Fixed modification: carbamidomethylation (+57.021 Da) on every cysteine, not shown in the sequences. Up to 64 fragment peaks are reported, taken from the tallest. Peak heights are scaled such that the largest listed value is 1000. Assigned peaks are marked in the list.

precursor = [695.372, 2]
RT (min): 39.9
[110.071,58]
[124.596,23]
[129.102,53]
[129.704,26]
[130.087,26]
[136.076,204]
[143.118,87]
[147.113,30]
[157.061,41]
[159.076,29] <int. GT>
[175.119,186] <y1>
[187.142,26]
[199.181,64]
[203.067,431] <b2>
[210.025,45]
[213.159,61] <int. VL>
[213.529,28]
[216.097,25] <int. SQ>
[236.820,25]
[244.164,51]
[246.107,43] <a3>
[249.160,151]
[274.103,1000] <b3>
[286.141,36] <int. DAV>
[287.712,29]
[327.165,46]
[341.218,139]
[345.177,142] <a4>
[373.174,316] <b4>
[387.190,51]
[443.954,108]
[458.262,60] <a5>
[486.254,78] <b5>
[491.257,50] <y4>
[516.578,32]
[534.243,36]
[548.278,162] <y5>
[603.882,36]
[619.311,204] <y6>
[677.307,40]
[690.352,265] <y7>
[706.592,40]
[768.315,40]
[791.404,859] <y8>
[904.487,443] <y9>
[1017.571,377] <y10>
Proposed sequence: SDAVLITAAGTSQR (high)
Modified residues: none
Calculated mass: 1388.7260 Da
Share of listed intensity explained: 76%
Bond coverage: 10 of 13
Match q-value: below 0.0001

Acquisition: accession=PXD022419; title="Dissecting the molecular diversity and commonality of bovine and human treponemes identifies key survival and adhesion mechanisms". Conditions of this sample: material: cell pellet. Protein digestion was performed with trypsin. MS/MS acquired on Q Exactive.